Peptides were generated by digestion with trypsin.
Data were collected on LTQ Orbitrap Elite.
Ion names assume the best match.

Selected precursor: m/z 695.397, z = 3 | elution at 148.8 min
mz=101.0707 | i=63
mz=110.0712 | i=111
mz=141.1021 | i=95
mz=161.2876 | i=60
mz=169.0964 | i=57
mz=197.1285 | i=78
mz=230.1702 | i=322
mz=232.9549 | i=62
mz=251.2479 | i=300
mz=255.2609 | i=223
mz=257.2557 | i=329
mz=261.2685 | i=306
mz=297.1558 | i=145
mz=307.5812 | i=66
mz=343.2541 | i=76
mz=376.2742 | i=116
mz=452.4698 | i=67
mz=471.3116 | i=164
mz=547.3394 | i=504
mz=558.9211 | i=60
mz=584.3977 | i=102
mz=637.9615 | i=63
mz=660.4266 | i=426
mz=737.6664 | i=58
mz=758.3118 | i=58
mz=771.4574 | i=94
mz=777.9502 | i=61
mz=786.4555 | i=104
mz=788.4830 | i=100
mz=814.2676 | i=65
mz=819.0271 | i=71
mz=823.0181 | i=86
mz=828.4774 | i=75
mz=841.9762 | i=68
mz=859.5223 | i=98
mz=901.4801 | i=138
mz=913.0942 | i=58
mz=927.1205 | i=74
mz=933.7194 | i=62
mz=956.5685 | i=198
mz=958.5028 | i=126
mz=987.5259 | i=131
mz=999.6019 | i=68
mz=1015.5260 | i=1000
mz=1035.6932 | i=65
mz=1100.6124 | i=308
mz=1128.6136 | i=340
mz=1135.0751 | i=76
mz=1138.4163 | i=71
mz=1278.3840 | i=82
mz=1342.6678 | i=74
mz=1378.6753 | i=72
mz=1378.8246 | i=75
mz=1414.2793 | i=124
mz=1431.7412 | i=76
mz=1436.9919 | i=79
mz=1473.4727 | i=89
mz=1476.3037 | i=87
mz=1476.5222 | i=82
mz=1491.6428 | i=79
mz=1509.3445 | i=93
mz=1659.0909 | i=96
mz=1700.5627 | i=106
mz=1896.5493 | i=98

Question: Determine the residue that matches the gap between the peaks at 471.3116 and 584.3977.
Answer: The peaks are 113.0861 apart, matching leucine or isoleucine (L/I) with residue mass 113.0841.

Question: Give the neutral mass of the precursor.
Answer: With 1.00728 as the proton mass, (m/z − 1.00728) × 3 = 2083.169 Da.

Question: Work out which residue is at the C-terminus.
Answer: Lysine (K)

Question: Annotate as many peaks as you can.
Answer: y1 = 376.2742, y3 = 547.3394, y4 = 660.4266, y5 = 788.4830, y6 = 859.5223, y7 = 956.5685, b1 = 343.2541, b2 = 471.3116, b3 = 584.3977, b5 = 786.4555, b6 = 901.4801, b7 = 958.5028, b8 = 1015.5260, b9 = 1128.6136, y5-NH3 = 771.4574, a8 = 987.5259, a9 = 1100.6124, int PA-CO = 141.1021, int PA = 169.0964, int PAQ = 297.1558, immonium Q = 101.0707, intact tag = 230.1702

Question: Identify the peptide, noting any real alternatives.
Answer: (+229.16)-IQLSDDGGLPAQLGNK(+229.16)
Certainty: 0.99